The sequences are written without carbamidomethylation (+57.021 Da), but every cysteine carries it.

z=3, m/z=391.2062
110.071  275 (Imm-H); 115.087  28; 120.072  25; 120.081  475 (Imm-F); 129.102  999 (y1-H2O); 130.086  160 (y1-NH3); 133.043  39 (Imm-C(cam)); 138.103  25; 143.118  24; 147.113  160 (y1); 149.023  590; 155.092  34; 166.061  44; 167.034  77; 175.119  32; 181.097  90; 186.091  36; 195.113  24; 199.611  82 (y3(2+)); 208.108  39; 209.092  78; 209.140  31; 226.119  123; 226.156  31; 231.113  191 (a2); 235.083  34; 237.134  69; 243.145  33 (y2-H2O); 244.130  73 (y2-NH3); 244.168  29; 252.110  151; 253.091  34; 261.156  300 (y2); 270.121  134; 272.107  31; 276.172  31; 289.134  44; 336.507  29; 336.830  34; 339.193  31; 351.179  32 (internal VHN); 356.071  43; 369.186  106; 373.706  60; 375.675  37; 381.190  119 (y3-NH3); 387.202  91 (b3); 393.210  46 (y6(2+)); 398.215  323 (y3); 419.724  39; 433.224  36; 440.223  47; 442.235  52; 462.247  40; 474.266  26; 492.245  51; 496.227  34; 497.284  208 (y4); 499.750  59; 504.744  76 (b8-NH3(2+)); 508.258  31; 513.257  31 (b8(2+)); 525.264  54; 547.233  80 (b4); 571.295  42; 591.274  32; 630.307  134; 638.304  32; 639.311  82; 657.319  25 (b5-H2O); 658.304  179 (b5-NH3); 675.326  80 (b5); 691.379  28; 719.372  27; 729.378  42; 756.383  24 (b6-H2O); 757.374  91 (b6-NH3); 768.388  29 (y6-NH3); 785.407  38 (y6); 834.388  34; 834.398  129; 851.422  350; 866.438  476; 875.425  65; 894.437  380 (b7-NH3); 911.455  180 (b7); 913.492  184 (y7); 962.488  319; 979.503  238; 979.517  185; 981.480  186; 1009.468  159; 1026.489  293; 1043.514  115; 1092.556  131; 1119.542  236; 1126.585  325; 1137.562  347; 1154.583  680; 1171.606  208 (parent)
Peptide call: (pyro)-EFKCKVHNK (favoured, 65%); alternatively something else (outside chance, 35%)
Precursor neutral mass: 1170.597 Da

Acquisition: The study's record names Homo sapiens and Mus musculus. Experimental condition: material: spermatogonia cell line lysate; treatment: control IgG pull-down. The peptides result from digestion with trypsin. Note that the instrument was Orbitrap Fusion Lumos. These are deconvoluted peaks, so an ion of higher charge, the precursor included, can appear at its 1+ m/z.